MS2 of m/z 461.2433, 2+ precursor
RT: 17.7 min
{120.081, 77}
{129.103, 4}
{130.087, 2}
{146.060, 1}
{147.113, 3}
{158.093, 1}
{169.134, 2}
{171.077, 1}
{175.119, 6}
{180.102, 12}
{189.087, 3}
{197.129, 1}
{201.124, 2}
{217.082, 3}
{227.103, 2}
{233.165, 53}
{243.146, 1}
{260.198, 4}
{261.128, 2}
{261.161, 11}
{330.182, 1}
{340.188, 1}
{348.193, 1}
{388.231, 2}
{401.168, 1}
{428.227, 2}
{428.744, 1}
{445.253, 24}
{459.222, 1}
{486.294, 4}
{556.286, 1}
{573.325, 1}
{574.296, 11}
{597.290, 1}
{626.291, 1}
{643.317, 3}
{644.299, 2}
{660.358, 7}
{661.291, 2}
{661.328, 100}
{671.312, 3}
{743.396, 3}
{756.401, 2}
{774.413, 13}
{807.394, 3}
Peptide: FLSEGGGVR
Estimated confidence: confident
PTMs: none; Theoretical neutral mass: 920.4716 Da; Error: +0.5 ppm; Share of listed intensity explained: 84%; Backbone bonds with an ion: 6 of 8; Taxon: Mus musculus; Precursor neutral mass: 920.472 Da; Residues whose order the peaks leave open: G6-V8
Annotated peaks: imm(F) = 120.081 | y1-NH3 = 158.093 | y1 = 175.119 | int. SE-CO = 189.087 | int. LS = 201.124 | int. SE = 217.082 | a2 = 233.165 | b2 = 261.161 | b3-H2O = 330.182 | b3 = 348.193 | y4 = 388.231 | y5-NH3 = 428.227 | y5 = 445.253 | b4-H2O = 459.222 | y6-H2O = 556.286 | y6 = 574.296 | y7-H2O = 643.317 | y7-NH3 = 644.299 | y7 = 661.328 | y8-H2O = 756.401 | y8 = 774.413

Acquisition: Taxonomy: Mus musculus. Experimental condition: material: blood plasma. Digestion of the proteins employed trypsin. Fragmentation mode: HCD.